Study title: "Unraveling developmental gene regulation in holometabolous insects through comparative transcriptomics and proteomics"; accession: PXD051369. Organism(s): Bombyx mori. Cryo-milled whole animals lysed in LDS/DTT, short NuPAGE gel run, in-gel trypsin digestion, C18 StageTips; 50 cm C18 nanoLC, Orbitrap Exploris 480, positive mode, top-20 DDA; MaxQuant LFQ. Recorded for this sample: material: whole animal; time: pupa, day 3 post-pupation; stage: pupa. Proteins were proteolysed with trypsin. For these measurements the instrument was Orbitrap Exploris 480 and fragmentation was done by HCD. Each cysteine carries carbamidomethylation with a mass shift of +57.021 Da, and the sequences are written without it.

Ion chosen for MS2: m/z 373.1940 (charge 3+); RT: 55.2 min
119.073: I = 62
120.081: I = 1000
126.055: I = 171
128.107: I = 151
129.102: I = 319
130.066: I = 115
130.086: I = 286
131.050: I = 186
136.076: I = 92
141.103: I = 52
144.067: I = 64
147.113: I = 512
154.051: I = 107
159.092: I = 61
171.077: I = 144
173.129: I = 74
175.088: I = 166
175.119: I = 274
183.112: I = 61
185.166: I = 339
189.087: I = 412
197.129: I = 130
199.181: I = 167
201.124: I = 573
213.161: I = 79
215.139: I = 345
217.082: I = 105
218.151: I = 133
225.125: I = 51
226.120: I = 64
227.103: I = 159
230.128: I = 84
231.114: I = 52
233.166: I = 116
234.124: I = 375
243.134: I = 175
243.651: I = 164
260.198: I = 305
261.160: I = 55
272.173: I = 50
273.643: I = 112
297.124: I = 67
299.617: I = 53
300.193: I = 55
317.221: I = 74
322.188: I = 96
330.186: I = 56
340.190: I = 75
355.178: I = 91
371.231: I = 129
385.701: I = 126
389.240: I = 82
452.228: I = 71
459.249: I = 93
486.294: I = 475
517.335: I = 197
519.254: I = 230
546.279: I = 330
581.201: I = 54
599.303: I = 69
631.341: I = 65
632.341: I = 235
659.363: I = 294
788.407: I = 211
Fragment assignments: 175.119 is y1 +R; 322.188 is y2 +F; 459.249 is y3 +H; 230.128 is y3^2; 546.279 is y4 +S; 273.643 is y4^2; 659.363 is y5 +L; 330.186 is y5^2; 788.407 is y6 +E; 217.082 is b2 +SE; 385.701 is y6-H2O^2; 189.087 is a2; 120.081 is immonium F
Possible peptides:
  SELELSHFR, probability 99%
Modifications: none
Elemental formula: C49H76N14O16
Bonds covered: 7 of 8
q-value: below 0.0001
Protein match: CD109 antigen (A0A8R2M5Y3)
Location: 943-951
Taxon: Bombyx mori
Neutral mass: 1116.560 Da
Order not fixed by the main ion series: S1-E2